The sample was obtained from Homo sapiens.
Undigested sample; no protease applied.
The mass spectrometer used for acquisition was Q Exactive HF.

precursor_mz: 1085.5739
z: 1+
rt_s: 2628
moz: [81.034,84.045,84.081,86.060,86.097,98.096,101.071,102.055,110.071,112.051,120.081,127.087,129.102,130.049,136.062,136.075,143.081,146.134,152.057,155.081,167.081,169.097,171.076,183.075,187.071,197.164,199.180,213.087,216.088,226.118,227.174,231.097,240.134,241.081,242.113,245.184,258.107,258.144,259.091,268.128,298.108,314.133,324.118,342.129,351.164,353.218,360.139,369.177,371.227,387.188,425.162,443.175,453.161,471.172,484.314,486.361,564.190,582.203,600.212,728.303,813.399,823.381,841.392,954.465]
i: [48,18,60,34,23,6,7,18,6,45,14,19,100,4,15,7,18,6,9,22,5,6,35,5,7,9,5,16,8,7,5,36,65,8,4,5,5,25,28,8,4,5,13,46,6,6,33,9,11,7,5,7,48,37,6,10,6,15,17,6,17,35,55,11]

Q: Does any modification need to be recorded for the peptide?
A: Yes; cyclisation to pyroglutamate on the N-terminus.

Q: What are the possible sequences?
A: (-17.03)-QETEEKILL
Confidence: 0.99

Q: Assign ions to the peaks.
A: 245.184 = y2; 486.361 = y4; 241.081 = b2; 342.129 = b3; 471.172 = b4; 600.212 = b5; 728.303 = b6; 841.392 = b7; 954.465 = b8; 227.174 = y2-H2O; 453.161 = b4-H2O; 582.203 = b5-H2O; 823.381 = b7-H2O; 84.045 = a1; 213.087 = a2; 314.133 = a3; 443.175 = a4; 813.399 = a7; 353.218 = int EKI-H2O; 360.139 = int ETE; 369.177 = int EEK-H2O; 371.227 = int EKI; 387.188 = int EEK; 484.314 = int EKIL; 84.081 = immonium K-NH3; 86.097 = immonium L/I; 101.071 = immonium Q; 102.055 = immonium E

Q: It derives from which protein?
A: SWI/SNF-related matrix-associated actin-dependent regulator of chromatin subfamily A member 2 (SMARCA2, P51531), residues 654 to 662.

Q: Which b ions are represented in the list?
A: b2, b3, b4, b5, b6, b7 and b8.